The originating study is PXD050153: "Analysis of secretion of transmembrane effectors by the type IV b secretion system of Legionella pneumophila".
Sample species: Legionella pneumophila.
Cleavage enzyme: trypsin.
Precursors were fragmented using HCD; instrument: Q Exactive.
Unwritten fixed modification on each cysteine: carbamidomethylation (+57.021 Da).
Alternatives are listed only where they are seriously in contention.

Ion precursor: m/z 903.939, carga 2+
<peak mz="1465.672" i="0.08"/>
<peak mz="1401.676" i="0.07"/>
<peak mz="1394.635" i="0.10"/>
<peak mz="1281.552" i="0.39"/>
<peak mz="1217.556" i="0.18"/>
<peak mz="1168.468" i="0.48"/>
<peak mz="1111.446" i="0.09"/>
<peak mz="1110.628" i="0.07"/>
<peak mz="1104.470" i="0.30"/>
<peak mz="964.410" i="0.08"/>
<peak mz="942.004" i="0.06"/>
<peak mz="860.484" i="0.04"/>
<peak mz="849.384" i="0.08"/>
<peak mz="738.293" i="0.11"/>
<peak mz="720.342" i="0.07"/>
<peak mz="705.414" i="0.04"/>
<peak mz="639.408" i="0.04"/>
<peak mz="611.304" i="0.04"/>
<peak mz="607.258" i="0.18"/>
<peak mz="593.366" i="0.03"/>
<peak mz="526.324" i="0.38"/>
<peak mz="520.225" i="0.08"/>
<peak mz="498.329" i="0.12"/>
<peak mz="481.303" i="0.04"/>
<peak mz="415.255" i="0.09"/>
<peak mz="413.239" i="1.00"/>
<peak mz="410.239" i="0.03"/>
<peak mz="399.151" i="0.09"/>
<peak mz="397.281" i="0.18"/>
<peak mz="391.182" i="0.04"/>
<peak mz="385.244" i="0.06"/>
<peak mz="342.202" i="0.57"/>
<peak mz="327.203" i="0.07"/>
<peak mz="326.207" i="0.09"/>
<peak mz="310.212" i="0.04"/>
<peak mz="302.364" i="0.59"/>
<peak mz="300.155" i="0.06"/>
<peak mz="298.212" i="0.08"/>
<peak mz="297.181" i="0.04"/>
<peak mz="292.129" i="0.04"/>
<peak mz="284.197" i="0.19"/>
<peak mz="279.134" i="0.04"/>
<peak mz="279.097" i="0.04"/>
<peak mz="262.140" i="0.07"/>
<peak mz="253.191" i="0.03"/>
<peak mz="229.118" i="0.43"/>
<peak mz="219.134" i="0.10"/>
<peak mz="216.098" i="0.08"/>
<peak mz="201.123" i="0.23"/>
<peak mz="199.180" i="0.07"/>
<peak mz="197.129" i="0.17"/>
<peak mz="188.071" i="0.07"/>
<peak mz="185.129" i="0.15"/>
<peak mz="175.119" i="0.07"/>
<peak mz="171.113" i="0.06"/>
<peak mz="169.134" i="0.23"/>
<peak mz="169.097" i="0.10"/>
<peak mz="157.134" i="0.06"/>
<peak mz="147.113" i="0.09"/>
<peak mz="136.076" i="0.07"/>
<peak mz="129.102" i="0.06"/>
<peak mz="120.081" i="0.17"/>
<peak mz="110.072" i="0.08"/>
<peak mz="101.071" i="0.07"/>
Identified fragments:
ion	m/z
y1-H2O	129.10
y1	147.11
int(IA-CO)	157.13
int(LG)	171.11
int(IA)	185.13
a2	201.12
b2	229.12
y2	262.14
int(ILG)	284.20
int(IIA)	298.21
b3	342.20
a4	385.24
y3	391.18
b4	413.24
a5	498.33
y4	520.23
b5	526.32
y5	607.26
b6	639.41
y6	720.34
y7	849.38
y8	964.41
y10-CH4SO	1104.47
y9	1111.45
y10	1168.47
y11-CH4SO	1217.56
y11	1281.55
y12	1394.64
y13-CH4SO	1401.68
y13	1465.67
Likeliest peptide: DIIAILGM[Oxidation]DELSEEDK (confidence 99%)
Intensity explained: 65%; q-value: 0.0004; Source protein: ATP synthase subunit beta (atpD, Q5ZRA1); Location: 371-386; Protein's organism: Legionella pneumophila; Neutral mass: 1805.863 Da; Residues whose order the peaks leave open: D1-I2